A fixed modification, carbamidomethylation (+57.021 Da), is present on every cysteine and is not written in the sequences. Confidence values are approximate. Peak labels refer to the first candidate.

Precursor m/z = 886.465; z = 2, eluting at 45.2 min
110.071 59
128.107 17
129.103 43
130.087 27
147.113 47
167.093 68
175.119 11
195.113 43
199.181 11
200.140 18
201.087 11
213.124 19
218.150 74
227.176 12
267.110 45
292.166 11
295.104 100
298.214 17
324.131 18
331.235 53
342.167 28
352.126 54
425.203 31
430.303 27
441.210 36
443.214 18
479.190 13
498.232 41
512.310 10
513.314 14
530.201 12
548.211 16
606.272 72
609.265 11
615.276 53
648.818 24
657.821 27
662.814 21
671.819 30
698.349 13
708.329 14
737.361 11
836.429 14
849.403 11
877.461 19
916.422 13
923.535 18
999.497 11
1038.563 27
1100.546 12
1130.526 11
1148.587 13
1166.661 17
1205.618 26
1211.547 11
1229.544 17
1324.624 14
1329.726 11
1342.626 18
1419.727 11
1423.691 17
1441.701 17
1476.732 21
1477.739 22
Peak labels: 147.113 (y1), 218.150 (y2), 331.235 (y3), 430.303 (y4), 923.535 (y8), 1038.563 (y9), 1166.661 (y10), 1329.726 (y11), 213.124 (b2), 342.167 (b3), 443.214 (b4), 606.272 (b5), 849.403 (b7), 425.203 (b7++), 1229.544 (b10), 615.276 (b10++), 1342.626 (b11), 671.819 (b11++), 1441.701 (b12), 129.103 (y1-H2O), 130.087 (y1-NH3), 200.140 (y2-H2O), 195.113 (b2-H2O), 1211.547 (b10-H2O), 1324.624 (b11-H2O), 662.814 (b11-H2O++), 1423.691 (b12-H2O), 128.107 (a1), 877.461 (parent-H2O++), 267.110 (internal-HE), 292.166 (internal-YK), 110.071 (H immonium)
Sequence: (+42.01)-LGETYKDHENIVIAK
How sure: confident
Not ruled out: -
Modified residues: acetylation on the N-terminus; Monoisotopic mass: 1770.9152 Da; Matched intensity: 57%; Bonds covered: 11 of 14; Protein match: Protein disulfide-isomerase (P4HB, P07237); Residues: 410-424; Measured neutral mass: 1770.915 Da; Stretches of unproven order: L1-G2, H8-N10

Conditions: Material from Homo sapiens was analysed. The sample: clinical group: histologically normal; time: adult; material: liver; extract: SDS-PAGE gel protein fractionation; method: gel fractionation, LTQ Orbitrap Elite; fraction: 10. Proteolytic enzyme: trypsin. Precursors were fragmented using HCD.